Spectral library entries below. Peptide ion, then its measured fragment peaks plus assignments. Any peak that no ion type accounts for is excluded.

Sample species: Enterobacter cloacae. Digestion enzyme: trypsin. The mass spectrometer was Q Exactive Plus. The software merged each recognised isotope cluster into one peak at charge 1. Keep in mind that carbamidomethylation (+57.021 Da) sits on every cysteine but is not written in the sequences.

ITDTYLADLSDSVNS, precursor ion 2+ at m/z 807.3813
136.076   18 (immonium Y)
159.113   11 (int SV-CO)
187.108   11 (int SV)
187.144   25 (a2)
197.128   12 (b2-H2O)
201.123   11 (int LS)
202.082   57 (y2-H2O)
203.066   100 (y2-NH3)
214.119   15 (int VN)
215.139   29 (b2)
217.082   15 (int TD)
220.093   98 (y2)
265.118   24 (int TY)
272.089   32 (int SDS-H2O)
277.155   14 (int YL)
290.099   19 (int SDS)
300.120   23 (int TDT-H2O)
302.134   16 (y3-NH3)
316.150   13 (int DLS)
318.129   21 (int TDT)
330.166   14 (b3)
362.135   15 (int DTY-H2O)
378.202   25 (int TYL)
380.145   13 (int DTY)
387.186   12 (int ADLS)
389.168   17 (y4-NH3)
413.205   15 (b4-H2O)
481.194   26 (int TDTY)
493.229   17 (int DTYL)
503.206   11 (y5-H2O)
566.283   28 (a5)
576.265   38 (b5-H2O)
594.277   58 (b5)
689.348   19 (b6-H2O)
707.362   29 (b6)
760.389   14 (b7-H2O)
778.397   22 (b7)
875.415   22 (b8-H2O)
893.426   54 (b8)
988.500   11 (b9-H2O)
1006.509   23 (b9)
Confidence: 0.99